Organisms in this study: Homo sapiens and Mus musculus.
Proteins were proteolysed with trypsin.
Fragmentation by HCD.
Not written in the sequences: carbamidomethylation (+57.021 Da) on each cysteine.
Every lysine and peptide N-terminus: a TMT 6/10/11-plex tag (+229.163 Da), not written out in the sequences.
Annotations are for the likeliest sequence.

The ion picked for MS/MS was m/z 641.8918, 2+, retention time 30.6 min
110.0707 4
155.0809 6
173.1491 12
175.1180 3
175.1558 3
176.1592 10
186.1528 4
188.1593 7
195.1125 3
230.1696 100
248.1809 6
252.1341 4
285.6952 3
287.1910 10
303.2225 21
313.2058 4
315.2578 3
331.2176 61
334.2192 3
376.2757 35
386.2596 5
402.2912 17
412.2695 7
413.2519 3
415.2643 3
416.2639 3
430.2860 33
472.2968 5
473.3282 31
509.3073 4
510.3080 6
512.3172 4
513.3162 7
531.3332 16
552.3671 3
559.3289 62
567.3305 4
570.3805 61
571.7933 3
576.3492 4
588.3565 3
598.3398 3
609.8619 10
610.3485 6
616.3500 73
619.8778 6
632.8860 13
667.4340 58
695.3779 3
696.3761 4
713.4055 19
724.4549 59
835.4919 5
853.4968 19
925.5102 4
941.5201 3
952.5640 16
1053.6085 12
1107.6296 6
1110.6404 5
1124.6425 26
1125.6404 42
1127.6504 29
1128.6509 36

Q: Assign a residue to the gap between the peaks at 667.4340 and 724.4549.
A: A gap of 57.0209 fits glycine (G), residue mass 57.0215.

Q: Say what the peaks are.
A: y_1 (376.2757); y_2 (473.3282); y_3 (570.3805); y_4 (667.4340); y_4++ (334.2192); y_5 (724.4549); y_6 (853.4968); y_7 (952.5640); b_1 (331.2176); b_2 (430.2860); b_3 (559.3289); b_4 (616.3500); b_5 (713.4055); y_3-H2O (552.3671); y_6-H2O (835.4919); b_4-H2O (598.3398); a_1 (303.2225); a_2 (402.2912); a_3 (531.3332); a_4 (588.3565); prec-H2O++ (632.8860); internal GP (155.0809); internal PP (195.1125); internal GPP (252.1341); tag ion (230.1696)

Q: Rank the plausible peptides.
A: TVEGPPPK (prob. 99%)

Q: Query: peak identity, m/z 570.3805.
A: The peak at m/z 570.3805 belongs to y_3, i.e. the last 3 residues (PPK), charge 1+.

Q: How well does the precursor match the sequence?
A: The deviation from the calculated m/z of 641.8922 is -0.6 ppm.

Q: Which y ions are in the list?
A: y1, y2, y3, y4, y5, y6 and y7.

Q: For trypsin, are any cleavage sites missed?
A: Count: 0.